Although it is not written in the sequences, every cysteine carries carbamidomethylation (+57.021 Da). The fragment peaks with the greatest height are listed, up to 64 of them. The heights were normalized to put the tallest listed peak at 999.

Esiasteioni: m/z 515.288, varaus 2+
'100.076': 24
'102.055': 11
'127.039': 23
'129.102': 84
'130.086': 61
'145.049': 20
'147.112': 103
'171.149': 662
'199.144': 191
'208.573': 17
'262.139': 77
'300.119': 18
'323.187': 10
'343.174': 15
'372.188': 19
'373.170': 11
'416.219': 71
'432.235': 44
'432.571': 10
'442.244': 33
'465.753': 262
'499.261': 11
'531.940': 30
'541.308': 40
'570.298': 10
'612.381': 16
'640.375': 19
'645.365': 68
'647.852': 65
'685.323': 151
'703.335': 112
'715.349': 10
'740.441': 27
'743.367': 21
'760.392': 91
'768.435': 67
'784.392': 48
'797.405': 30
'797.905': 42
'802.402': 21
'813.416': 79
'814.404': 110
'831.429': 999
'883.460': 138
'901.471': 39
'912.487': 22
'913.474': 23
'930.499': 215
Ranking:
#1 VVADRVQDK - 99%
Mods: none
Chemical formula: C43H76N14O15
Explained intensity: 82%
Backbone bonds with an ion: 8 of 8
Protein match: Threonine synthase-like 1 (THNSL1, Q8IYQ7)
Location: 648-656
Taxon: Homo sapiens
Residues the ladder does not order: none
Matched peaks:
mz,ion
147.112,y1
262.139,y2
645.365,y5
323.187,y5 2+
760.392,y6
831.429,y7
416.219,y7 2+
930.499,y8
465.753,y8 2+
199.144,b2
541.308,b5
640.375,b6
768.435,b7
883.460,b8
129.102,y1-H2O
130.086,y1-NH3
372.188,y3-H2O
373.170,y3-NH3
743.367,y6-NH3
813.416,y7-H2O
814.404,y7-NH3
912.487,y8-H2O
913.474,y8-NH3
171.149,a2
612.381,a6
740.441,a7
343.174,internal ADR
499.261,internal DRVQ

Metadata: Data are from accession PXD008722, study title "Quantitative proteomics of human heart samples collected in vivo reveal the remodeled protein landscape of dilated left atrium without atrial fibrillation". Material from Homo sapiens was analysed. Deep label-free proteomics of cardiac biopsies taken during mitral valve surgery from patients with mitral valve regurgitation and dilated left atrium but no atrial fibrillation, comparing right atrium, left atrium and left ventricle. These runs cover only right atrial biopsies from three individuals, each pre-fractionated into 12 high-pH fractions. The sample: material: right atrium biopsy; clinical group: mitral valve regurgitation; fraction: 11. Digest: trypsin. Acquired on Q Exactive with HCD.